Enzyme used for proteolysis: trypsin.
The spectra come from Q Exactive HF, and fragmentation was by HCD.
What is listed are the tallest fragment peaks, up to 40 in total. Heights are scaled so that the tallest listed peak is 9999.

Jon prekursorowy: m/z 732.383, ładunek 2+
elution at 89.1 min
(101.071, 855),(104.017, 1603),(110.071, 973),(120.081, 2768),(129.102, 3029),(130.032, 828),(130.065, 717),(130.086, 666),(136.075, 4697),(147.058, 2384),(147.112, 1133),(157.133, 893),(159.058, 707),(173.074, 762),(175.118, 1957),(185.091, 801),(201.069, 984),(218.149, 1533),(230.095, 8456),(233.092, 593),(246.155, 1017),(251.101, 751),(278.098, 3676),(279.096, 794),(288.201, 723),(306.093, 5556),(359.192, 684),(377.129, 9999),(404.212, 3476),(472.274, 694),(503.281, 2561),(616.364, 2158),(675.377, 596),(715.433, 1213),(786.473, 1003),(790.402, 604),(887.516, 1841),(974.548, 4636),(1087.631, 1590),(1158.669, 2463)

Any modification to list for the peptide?
Yes, modified as follows: propionamide on C1.

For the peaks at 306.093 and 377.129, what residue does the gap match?
Gap of 71.036 observed, consistent with residue mass 71.037 for alanine (A).

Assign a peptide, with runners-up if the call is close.
C[+71.0371]MALSTAVLVGEAK 99%

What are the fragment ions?
| m/z | ion |
|---|---|
| 129.102 | y1-H2O |
| 130.086 | y1-NH3 |
| 147.058 | a1 |
| 147.112 | y1 |
| 218.149 | y2 |
| 278.098 | a2 |
| 306.093 | b2 |
| 359.192 | internal STAV |
| 377.129 | b3 |
| 404.212 | y4 |
| 503.281 | y5 |
| 616.364 | y6 |
| 715.433 | y7 |
| 786.473 | y8 |
| 887.516 | y9 |
| 974.548 | y10 |
| 1087.631 | y11 |
| 1158.669 | y12 |

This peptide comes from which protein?
Methylmalonate-semialdehyde/malonate-semialdehyde dehydrogenase [acylating], mitochondrial (ALDH6A1, Q02252), residues 317 to 330.